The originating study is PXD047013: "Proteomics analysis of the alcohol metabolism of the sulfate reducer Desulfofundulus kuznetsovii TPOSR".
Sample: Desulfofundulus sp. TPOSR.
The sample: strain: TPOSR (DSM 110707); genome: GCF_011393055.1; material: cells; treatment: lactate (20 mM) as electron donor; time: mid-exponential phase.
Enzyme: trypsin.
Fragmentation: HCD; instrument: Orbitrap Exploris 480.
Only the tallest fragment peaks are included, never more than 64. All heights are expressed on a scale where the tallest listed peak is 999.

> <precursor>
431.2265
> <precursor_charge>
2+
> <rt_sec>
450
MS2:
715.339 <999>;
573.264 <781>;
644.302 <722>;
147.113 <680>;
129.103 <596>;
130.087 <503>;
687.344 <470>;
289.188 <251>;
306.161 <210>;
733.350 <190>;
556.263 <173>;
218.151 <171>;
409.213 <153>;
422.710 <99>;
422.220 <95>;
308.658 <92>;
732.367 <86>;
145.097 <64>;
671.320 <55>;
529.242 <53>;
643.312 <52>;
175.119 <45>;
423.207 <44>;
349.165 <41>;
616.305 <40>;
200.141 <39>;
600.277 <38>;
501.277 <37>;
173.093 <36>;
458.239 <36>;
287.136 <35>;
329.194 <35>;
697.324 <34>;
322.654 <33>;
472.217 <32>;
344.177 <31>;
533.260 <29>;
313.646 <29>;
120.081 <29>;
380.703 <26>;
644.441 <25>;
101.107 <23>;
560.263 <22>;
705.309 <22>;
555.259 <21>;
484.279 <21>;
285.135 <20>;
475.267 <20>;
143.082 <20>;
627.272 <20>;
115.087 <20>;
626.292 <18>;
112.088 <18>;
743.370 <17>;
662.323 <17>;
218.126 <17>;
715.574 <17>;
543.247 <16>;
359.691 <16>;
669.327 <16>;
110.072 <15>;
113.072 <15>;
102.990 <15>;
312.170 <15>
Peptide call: TAREDAAK
ID confidence: secure, 99%
Competing matches: -
Mods: none
Molecular formula: C34H60N12O14
Monoisotopic mass: 860.4352 Da
Mass error: +3.8 ppm
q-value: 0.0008
Measured neutral mass: 860.438 Da
Labelled peaks: 147.11 (y1); 218.15 (y2); 289.19 (y3); 533.26 (y5); 380.70 (y7++); 173.09 (b2); 329.19 (b3); 458.24 (b4); 573.26 (b5); 287.14 (b5++); 644.30 (b6); 322.65 (b6++); 715.34 (b7); 129.10 (y1-H2O); 130.09 (y1-NH3); 200.14 (y2-H2O); 743.37 (y7-NH3); 312.17 (b3-NH3); 555.26 (b5-H2O); 626.29 (b6-H2O); 627.27 (b6-NH3); 313.65 (b6-H2O++); 697.32 (b7-H2O); 349.17 (b7-H2O++); 145.10 (a2); 616.31 (a6); 687.34 (a7); 422.22 (prec-H2O++); 422.71 (prec-NH3++); 115.09 (int. AA-CO); 143.08 (int. AA); 472.22 (int. ARED); 101.11 (imm. K); 112.09 (imm. R-NH3)